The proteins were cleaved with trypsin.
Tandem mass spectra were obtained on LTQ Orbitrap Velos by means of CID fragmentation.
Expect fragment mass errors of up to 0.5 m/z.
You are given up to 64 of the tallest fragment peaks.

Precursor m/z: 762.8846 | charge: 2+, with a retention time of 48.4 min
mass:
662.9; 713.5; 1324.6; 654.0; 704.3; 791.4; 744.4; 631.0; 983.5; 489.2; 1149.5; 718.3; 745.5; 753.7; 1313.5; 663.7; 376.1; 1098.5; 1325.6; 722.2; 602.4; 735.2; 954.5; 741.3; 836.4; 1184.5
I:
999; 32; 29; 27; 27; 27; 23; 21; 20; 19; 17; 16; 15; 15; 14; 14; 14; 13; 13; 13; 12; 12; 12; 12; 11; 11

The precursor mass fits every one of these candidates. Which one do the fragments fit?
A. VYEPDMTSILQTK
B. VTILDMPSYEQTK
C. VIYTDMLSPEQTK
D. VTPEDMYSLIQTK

Result: D, VTPEDMYSLIQTK. Matched fragment ions of the b and y series: 7 for A, 7 for B, 5 for C and 10 for D.

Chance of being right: 0.99
Marked peaks: y3+ = 376.1, y4+ = 489.2, y8+ = 983.5, y11+ = 1324.6, y11++ = 662.9, y12++ = 713.5, y11-H2O++ = 654.0, y12-H2O++ = 704.3, y11+ isotope = 1325.6